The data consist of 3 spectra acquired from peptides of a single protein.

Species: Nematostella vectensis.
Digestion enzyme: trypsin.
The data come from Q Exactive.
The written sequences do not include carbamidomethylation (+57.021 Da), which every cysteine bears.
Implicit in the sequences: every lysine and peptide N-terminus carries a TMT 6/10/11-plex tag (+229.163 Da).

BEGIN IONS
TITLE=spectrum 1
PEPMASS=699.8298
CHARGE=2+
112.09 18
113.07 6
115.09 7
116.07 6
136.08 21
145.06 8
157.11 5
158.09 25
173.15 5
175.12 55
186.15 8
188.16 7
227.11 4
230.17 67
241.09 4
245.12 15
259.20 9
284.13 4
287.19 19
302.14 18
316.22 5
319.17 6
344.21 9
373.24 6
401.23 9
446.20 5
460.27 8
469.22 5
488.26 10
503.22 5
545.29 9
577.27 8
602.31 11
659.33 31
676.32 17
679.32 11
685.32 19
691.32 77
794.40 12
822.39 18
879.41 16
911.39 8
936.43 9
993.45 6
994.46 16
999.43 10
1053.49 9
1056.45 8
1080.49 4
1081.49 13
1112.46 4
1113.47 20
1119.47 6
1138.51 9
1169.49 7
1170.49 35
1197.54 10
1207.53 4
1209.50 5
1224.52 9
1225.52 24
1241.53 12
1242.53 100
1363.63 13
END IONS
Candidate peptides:
* GGGSGGGYGGGSGSR	0.99
Labelled peaks:
175.12	y(1)
319.17	y(3)
577.27	y(7)
911.39	y(11)
1112.46	y(14)
287.19	b(1)
344.21	b(2)
401.23	b(3)
488.26	b(4)
545.29	b(5)
602.31	b(6)
659.33	b(7)
822.39	b(8)
879.41	b(9)
936.43	b(10)
993.45	b(11)
1080.49	b(12)
157.11	y(1)-H2O
158.09	y(1)-NH3
245.12	y(2)-NH3
302.14	y(3)-NH3
446.20	y(5)-NH3
503.22	y(6)-NH3
259.20	a(1)
316.22	a(2)
373.24	a(3)
460.27	a(4)
794.40	a(8)
145.06	GS internal
112.09	immonium R-NH3
136.08	immonium Y
230.17	intact tag

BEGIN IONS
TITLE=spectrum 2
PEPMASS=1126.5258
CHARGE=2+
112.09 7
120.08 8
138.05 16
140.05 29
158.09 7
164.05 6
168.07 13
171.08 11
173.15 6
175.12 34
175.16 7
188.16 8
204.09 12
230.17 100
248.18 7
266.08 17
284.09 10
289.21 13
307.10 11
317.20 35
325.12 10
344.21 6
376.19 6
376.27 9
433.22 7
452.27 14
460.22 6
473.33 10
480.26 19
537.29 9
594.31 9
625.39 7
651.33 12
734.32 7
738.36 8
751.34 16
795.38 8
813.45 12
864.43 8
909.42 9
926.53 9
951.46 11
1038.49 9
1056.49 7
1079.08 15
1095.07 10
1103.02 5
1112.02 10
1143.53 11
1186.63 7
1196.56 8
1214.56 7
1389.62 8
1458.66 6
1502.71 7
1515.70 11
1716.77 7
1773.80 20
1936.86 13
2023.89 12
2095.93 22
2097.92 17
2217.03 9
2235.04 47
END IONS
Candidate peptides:
* SYGGGSGGGFSASSLGGGFGGGSR	0.99
Labelled peaks:
175.12	y(1)
376.19	y(4)
433.22	y(5)
751.34	y(9)
864.43	y(10)
951.46	y(11)
1038.49	y(12)
1196.56	y(14)
317.20	b(1)
480.26	b(2)
537.29	b(3)
594.31	b(4)
651.33	b(5)
738.36	b(6)
795.38	b(7)
909.42	b(9)
1056.49	b(10)
1143.53	b(11)
1214.56	b(12)
158.09	y(1)-NH3
734.32	y(9)-NH3
289.21	a(1)
452.27	a(2)
112.09	immonium R-NH3
120.08	immonium F
230.17	intact tag

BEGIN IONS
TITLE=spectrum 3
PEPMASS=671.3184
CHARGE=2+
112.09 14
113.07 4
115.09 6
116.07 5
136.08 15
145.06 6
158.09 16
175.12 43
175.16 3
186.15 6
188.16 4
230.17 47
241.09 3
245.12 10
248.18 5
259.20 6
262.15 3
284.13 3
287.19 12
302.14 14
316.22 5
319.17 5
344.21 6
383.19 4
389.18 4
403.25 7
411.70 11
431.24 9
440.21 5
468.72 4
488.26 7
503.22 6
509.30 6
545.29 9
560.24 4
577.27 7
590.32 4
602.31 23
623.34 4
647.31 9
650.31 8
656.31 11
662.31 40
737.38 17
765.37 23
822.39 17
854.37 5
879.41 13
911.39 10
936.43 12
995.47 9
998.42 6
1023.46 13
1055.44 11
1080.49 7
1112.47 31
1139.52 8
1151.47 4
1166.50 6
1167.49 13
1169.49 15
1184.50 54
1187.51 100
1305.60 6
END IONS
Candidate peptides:
* GGSGGGYGGGSGSR	0.99
Labelled peaks:
175.12	y(1)
262.15	y(2)
319.17	y(3)
577.27	y(7)
854.37	y(10)
911.39	y(11)
998.42	y(12)
1055.44	y(13)
287.19	b(1)
344.21	b(2)
431.24	b(3)
488.26	b(4)
545.29	b(5)
602.31	b(6)
765.37	b(7)
822.39	b(8)
879.41	b(9)
936.43	b(10)
1023.46	b(11)
1080.49	b(12)
158.09	y(1)-NH3
245.12	y(2)-NH3
302.14	y(3)-NH3
389.18	y(4)-NH3
503.22	y(6)-NH3
560.24	y(7)-NH3
259.20	a(1)
316.22	a(2)
403.25	a(3)
737.38	a(7)
995.47	a(11)
662.31	precursor-H2O++
145.06	GS internal
112.09	immonium R-NH3
136.08	immonium Y
230.17	intact tag

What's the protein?
Keratin, type I cytoskeletal 9 (KRT9, P35527, Homo sapiens).

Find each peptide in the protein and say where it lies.
SYGGGSGGGFSASSLGGGFGGGSR (72-95), GGGSGGGYGGGSGSR (499-513), GGSGGGYGGGSGSR (500-513).

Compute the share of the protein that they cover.
Residue count: 39 covered of 623 total (6%).